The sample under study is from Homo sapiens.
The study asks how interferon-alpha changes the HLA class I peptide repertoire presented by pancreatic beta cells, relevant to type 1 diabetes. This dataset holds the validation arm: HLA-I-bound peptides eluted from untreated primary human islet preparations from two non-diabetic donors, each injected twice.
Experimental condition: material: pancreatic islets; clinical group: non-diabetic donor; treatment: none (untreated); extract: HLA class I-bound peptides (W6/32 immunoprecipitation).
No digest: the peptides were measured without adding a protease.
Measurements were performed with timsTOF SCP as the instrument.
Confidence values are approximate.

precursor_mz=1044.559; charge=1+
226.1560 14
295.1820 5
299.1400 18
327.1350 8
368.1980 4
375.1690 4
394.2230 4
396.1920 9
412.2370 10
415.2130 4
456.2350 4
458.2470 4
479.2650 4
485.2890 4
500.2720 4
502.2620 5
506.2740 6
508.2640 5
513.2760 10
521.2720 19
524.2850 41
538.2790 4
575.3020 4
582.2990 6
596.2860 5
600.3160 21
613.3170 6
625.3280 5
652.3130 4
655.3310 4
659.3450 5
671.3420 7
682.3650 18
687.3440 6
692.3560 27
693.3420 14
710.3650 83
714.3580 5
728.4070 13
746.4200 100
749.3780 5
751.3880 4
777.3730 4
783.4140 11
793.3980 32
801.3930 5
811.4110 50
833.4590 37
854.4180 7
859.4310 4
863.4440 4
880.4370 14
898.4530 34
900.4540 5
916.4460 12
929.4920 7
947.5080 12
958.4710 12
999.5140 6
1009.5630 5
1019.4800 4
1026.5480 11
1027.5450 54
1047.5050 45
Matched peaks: y4 (521.27), y6 (746.42), y7 (833.46), y8 (947.51), b3 (299.14), b4 (396.19), b5 (524.29), b6 (710.37), b7 (811.41), b8 (898.45), y6-H2O (728.41), y8-H2O (929.49), b5-H2O (506.27), b6-H2O (692.36), b6-NH3 (693.34), b7-H2O (793.40), b8-H2O (880.44), a4 (368.20), a6 (682.37), a7 (783.41), parent-H2O (1026.55), parent-NH3 (1027.55), internal PK (226.16), internal WTS (375.17), internal PKW (412.24), internal PKWTS (600.32)
Putative IDs:
1. PNSPKWTSK, probability 0.99
Elemental formula: C47H73N13O14; Calculated mass: 1043.5400 Da; Explained intensity: 73%; Cleavages seen: 8 of 8; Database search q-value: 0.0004; Species: Homo sapiens; Order not fixed by the main ion series: none